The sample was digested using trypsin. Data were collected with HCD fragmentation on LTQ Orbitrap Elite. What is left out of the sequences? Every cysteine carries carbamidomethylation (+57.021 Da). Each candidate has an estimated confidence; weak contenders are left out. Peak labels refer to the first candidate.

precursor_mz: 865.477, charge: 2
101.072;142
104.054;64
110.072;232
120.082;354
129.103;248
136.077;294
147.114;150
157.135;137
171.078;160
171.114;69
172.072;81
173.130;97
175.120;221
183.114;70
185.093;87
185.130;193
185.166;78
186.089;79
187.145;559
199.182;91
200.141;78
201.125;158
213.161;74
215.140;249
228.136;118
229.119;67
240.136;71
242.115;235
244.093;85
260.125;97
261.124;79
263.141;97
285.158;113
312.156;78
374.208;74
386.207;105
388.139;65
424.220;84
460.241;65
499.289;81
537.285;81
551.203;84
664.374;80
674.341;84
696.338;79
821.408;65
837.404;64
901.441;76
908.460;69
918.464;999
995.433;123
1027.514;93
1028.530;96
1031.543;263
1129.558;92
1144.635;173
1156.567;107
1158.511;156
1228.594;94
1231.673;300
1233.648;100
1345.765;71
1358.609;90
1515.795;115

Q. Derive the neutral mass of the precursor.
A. M = (m/z − 1.00728) × 2 = 1728.939 Da.

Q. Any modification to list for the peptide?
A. None to report.

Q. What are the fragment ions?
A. {"y1 +R": 175.120, "y4 +TNF": 537.285, "y5 +H": 674.341, "y6 +F": 821.408, "y7 +P": 918.464, "y8 +L": 1031.543, "y9 +L": 1144.635, "y10 +S": 1231.673, "y13 +GNL": 1515.795, "b2 +TI": 215.140, "b4 +GN": 386.207, "b5 +L": 499.289, "y7-17": 901.441, "y11-17^2+": 664.374, "a2": 187.145, "int(IG)": 171.114, "int(GN)": 172.072, "int(LS-28)": 173.130, "int(LS-18)": 183.114, "int(NL-28)": 200.141, "int(LS)": 201.125, "int(NL)": 228.136, "int(IGN)": 285.158, "H immonium": 110.072, "F immonium": 120.082}

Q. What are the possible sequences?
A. TIGNLSLLPFHTNFR
How sure: very strong
Could also be: none

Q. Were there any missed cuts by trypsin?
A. No missed sites.

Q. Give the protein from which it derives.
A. Actin-related protein 2/3 complex subunit 3 (ARC18, Q59WT0), residues 23 to 37.

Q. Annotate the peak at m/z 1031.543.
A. Peak at m/z 1031.543, assigned y8: the last 8 residues (LPFHTNFR), charge 1+.